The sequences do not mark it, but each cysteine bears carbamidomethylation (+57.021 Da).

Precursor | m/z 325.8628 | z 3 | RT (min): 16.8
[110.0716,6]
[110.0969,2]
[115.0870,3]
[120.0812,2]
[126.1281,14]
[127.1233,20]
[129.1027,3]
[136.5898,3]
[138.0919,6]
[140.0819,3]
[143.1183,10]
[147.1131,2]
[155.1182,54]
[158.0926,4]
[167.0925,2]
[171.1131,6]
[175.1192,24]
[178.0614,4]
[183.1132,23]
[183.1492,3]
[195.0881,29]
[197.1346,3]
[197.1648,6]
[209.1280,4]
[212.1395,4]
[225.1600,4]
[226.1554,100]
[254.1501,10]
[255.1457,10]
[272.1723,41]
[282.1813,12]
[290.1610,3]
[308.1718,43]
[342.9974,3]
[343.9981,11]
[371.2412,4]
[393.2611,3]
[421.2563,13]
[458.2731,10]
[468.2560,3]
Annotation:
110.0716: H immonium
136.5898: y2²⁺
158.0926: y1-NH3
167.0925: a2
175.1192: y1
195.0881: b2
255.1457: y2-NH3
272.1723: y2
290.1610: b3-H2O
308.1718: b3
371.2412: y3
393.2611: a4
421.2563: b4
458.2731: y4
Proposed peptides:
  GHLLPSVPR (99%)
Modifications: none
Molecular formula: C44H74N14O11
Mass error: +0.4 ppm
Matched intensity: 38%
Protein match: Protein Flattop (CFAP126, Q5VTH2)
Species: Homo sapiens
Precursor neutral mass: 974.567 Da
Order not shown by the fragments: G1-H2

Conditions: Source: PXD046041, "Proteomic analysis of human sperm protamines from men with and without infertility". Species: Homo sapiens. Conditions of this sample: material: sperm; extract: acid-extracted protamines, gel bands of protamine 1 and 2. Proteolysis was carried out with trypsin. Source instrument: Orbitrap Fusion Lumos.